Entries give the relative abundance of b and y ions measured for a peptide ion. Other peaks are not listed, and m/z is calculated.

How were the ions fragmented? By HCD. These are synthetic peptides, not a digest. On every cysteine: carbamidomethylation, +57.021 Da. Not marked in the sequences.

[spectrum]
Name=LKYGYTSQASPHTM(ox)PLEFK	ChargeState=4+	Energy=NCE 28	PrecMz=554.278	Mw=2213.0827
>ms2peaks
#1 m/z: 147.113, rel: 784, label: y1
#2 m/z: 242.186, rel: 2304, label: b2
#3 m/z: 294.181, rel: 3459, label: y2
#4 m/z: 317.184, rel: 195, label: y5²⁺
#5 m/z: 363.695, rel: 801, label: b6²⁺
#6 m/z: 401.534, rel: 205, label: y10³⁺
#7 m/z: 405.250, rel: 357, label: b3
#8 m/z: 407.211, rel: 665, label: b7²⁺
#9 m/z: 423.224, rel: 303, label: y3
#10 m/z: 441.225, rel: 152, label: y7²⁺
#11 m/z: 467.899, rel: 451, label: y12³⁺
#12 m/z: 471.240, rel: 469, label: b8²⁺
#13 m/z: 496.910, rel: 892, label: y13³⁺
#14 m/z: 509.755, rel: 1909, label: y8²⁺
#15 m/z: 550.275, rel: 1600, label: b10²⁺
#16 m/z: 558.281, rel: 5512, label: y9²⁺
#17 m/z: 560.268, rel: 192, label: b15³⁺
#18 m/z: 584.947, rel: 345, label: y15³⁺
#19 m/z: 601.797, rel: 3501, label: y10²⁺
#20 m/z: 625.334, rel: 1346, label: b5
#21 m/z: 633.361, rel: 1183, label: y5
#22 m/z: 637.316, rel: 9999, label: y11²⁺
#23 m/z: 658.308, rel: 810, label: y17³⁺
#24 m/z: 701.007, rel: 1027, label: y18³⁺
#25 m/z: 701.345, rel: 4450, label: y12²⁺
#26 m/z: 717.854, rel: 283, label: b13²⁺
#27 m/z: 726.382, rel: 1775, label: b6
#28 m/z: 744.861, rel: 4389, label: y13²⁺
#29 m/z: 780.396, rel: 428, label: y6
#30 m/z: 795.385, rel: 1722, label: y14²⁺
#31 m/z: 813.414, rel: 777, label: b7
#32 m/z: 881.444, rel: 598, label: y7
#33 m/z: 905.427, rel: 409, label: y16²⁺
#34 m/z: 941.473, rel: 330, label: b8
#35 m/z: 1018.503, rel: 296, label: y8
#36 m/z: 1115.555, rel: 602, label: y9

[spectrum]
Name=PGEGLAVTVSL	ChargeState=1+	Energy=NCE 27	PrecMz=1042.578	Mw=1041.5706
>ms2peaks
#1 m/z: 454.230, rel: 2439, label: b5
#2 m/z: 525.267, rel: 4062, label: b6
#3 m/z: 624.335, rel: 9999, label: b7
#4 m/z: 725.383, rel: 4992, label: b8
#5 m/z: 824.451, rel: 2763, label: b9
#6 m/z: 911.483, rel: 3139, label: b10

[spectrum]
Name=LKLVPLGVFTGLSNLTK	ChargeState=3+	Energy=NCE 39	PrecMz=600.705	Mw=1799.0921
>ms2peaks
#1 m/z: 147.113, rel: 2296, label: y1
#2 m/z: 242.186, rel: 2522, label: b2
#3 m/z: 248.160, rel: 3859, label: y2
#4 m/z: 355.270, rel: 1317, label: b3
#5 m/z: 361.245, rel: 1920, label: y3
#6 m/z: 361.252, rel: 1920, label: b7²⁺
#7 m/z: 417.240, rel: 469, label: y8²⁺
#8 m/z: 454.339, rel: 2024, label: b4
#9 m/z: 475.287, rel: 1677, label: y4
#10 m/z: 562.320, rel: 6132, label: y5
#11 m/z: 675.404, rel: 2658, label: y6
#12 m/z: 721.497, rel: 5971, label: b7
#13 m/z: 732.425, rel: 9999, label: y7
#14 m/z: 820.565, rel: 4255, label: b8
#15 m/z: 833.473, rel: 6752, label: y8
#16 m/z: 967.634, rel: 414, label: b9
#17 m/z: 980.541, rel: 2666, label: y9
#18 m/z: 1136.631, rel: 748, label: y11